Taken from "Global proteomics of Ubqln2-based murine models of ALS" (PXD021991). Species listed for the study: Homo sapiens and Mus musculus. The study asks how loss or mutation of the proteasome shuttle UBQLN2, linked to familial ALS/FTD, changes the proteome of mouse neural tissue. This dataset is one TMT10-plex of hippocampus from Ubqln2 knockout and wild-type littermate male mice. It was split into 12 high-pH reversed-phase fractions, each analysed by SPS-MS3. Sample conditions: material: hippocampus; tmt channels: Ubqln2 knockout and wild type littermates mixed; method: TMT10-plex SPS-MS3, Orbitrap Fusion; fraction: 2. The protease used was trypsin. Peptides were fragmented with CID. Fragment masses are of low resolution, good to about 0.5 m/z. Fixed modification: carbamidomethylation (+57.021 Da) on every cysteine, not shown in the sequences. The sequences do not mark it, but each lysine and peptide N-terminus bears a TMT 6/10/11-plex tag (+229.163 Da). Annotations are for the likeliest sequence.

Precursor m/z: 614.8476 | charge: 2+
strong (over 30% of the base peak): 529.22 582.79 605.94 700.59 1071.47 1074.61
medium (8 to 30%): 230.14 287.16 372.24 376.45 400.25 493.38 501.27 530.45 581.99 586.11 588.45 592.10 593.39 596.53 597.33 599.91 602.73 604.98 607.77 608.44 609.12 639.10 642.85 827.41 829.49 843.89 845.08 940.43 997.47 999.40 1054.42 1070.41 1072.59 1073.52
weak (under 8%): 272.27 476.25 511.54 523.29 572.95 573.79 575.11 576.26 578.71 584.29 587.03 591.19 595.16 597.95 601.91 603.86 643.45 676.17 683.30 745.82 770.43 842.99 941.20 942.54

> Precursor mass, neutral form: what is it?
In daltons, 1227.681, from (m/z − 1.00728) × 2.

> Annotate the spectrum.
230.14 -> y5++, 643.45 -> y7 +PS, 700.59 -> y8 +G, 829.49 -> y9 +E, 942.54 -> y10 +L, 287.16 -> b1 +G, 400.25 -> b2 +L, 529.22 -> b3 +E, 586.11 -> b4 +G, 770.43 -> b6 +PS, 827.41 -> b7 +G, 940.43 -> b8 +L, 997.47 -> b9 +G, 1054.42 -> b10 +G, 372.24 -> a2, 501.27 -> a3, 605.94 -> parent-H2O++

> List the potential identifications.
GLEGPSGLGGR
Est. probability: 99%
Not ruled out: none

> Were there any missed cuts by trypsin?
None were missed.